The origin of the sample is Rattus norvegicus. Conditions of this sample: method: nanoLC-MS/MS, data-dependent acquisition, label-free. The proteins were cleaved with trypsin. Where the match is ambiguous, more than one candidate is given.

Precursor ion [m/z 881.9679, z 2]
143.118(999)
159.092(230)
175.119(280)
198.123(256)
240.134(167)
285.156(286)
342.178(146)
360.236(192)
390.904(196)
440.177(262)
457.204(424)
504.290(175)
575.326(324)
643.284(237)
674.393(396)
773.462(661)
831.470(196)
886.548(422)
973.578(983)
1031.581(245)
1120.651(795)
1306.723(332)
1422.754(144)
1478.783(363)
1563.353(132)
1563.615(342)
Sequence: (+57.02)-LNGDWFSIVVASNKR
Certainty: likely, 70%
Peak identities: [(143.118, "a1"), (973.578, "y9"), (1120.651, "y10"), (773.462, "y7"), (457.204, "b4"), (886.548, "y8"), (674.393, "y6"), (1478.783, "y13"), (1306.723, "y11"), (575.326, "y5"), (285.156, "b2"), (175.119, "y1"), (440.177, "b4-NH3"), (643.284, "b5"), (159.092, "immonium W"), (504.290, "y4"), (342.178, "b3")]